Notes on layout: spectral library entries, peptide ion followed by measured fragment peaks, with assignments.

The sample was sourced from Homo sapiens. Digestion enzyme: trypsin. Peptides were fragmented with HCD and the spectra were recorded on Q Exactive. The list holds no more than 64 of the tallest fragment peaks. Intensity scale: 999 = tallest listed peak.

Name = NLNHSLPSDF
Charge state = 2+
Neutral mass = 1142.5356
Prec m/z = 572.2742
│ m/z │ INTENSITY │ ion │
│ 86.097 │ 376 │ imm L/I │
│ 87.056 │ 35 │ a_1+ │
│ 88.040 │ 85 │ imm D │
│ 101.071 │ 34 │  │
│ 110.072 │ 72 │ imm H │
│ 120.081 │ 999 │ imm F │
│ 129.103 │ 49 │  │
│ 131.118 │ 31 │  │
│ 136.076 │ 145 │  │
│ 141.102 │ 29 │  │
│ 143.118 │ 30 │  │
│ 145.061 │ 53 │  │
│ 155.118 │ 30 │  │
│ 157.097 │ 50 │ int. PS-CO │
│ 157.134 │ 35 │  │
│ 162.092 │ 63 │  │
│ 166.086 │ 374 │ y_1+ │
│ 171.113 │ 37 │  │
│ 173.128 │ 45 │ int. SL-CO │
│ 175.119 │ 112 │  │
│ 183.113 │ 49 │ int. SL-H2O │
│ 185.092 │ 72 │ int. PS │
│ 199.181 │ 36 │  │
│ 200.139 │ 191 │ a_2+ │
│ 201.124 │ 82 │ int. SL │
│ 207.113 │ 156 │  │
│ 228.135 │ 90 │ b_2+ │
│ 231.170 │ 32 │  │
│ 235.107 │ 100 │  │
│ 242.150 │ 65 │  │
│ 244.129 │ 47 │  │
│ 246.076 │ 36 │  │
│ 252.110 │ 35 │ int. NH │
│ 262.151 │ 73 │  │
│ 263.103 │ 33 │ y_2-H2O+ │
│ 272.160 │ 101 │  │
│ 281.113 │ 115 │ y_2+ │
│ 282.110 │ 79 │ int. PSD-H2O │
│ 300.119 │ 115 │ int. PSD │
│ 325.187 │ 57 │  │
│ 343.198 │ 145 │  │
│ 375.235 │ 63 │  │
│ 424.256 │ 31 │  │
│ 434.215 │ 32 │  │
│ 451.242 │ 39 │ a_4+ │
│ 465.198 │ 96 │ y_4+ │
│ 479.237 │ 55 │ b_4+ │
│ 548.256 │ 69 │ b_5-H2O+ │
│ 549.243 │ 41 │ b_5-NH3+ │
│ 553.346 │ 35 │  │
│ 560.353 │ 64 │  │
│ 566.268 │ 117 │ b_5+ │
│ 644.317 │ 34 │  │
│ 651.357 │ 40 │ a_6+ │
│ 661.342 │ 116 │ b_6-H2O+ │
│ 662.331 │ 111 │ b_6-NH3+ │
│ 673.435 │ 51 │  │
│ 679.352 │ 102 │ b_6+ │
│ 689.359 │ 48 │  │
│ 746.874 │ 97 │  │
│ 774.484 │ 67 │  │
│ 808.404 │ 31 │  │
│ 921.556 │ 45 │  │
│ 1036.587 │ 32 │  │
Confidence in the match: 0.99